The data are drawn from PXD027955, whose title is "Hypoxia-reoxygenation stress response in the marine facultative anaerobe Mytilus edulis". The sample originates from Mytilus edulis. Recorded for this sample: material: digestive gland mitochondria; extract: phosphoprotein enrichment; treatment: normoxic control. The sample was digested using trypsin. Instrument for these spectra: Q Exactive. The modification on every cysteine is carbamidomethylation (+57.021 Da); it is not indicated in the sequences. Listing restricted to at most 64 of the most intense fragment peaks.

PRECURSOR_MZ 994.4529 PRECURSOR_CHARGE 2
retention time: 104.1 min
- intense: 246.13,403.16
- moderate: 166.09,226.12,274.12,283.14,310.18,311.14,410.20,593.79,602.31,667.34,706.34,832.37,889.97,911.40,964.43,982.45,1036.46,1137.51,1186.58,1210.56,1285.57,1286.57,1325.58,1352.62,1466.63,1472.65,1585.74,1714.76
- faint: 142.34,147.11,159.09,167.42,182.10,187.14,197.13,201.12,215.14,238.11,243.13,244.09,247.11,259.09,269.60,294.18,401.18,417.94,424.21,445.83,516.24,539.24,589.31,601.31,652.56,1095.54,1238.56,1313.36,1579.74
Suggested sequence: CIELFDDIAEDKDNYK (confidence 0.99)
Modifications: only the fixed ones
Formula: C86H130N20O32S
Calculated monoisotopic mass: 1986.8881 Da
Precursor error: +1.6 ppm
Explained intensity: 53%
Backbone bonds with an ion: 13 of 15
Protein match: HSP90A (MEDL_57432, A0A8S3UNI6)
Ion assignments: 147.11 (y1+), 310.18 (y2+), 424.21 (y3+), 539.24 (y4+), 667.34 (y5+), 911.40 (y7+), 982.45 (y8+), 1095.54 (y9+), 1210.56 (y10+), 1325.58 (y11+), 1472.65 (y12+), 1585.74 (y13+), 1714.76 (y14+), 274.12 (b2+), 403.16 (b3+), 516.24 (b4+), 964.43 (y8-H2O+), 246.13 (a2+), 215.14 (IE-CO internal), 243.13 (IE internal)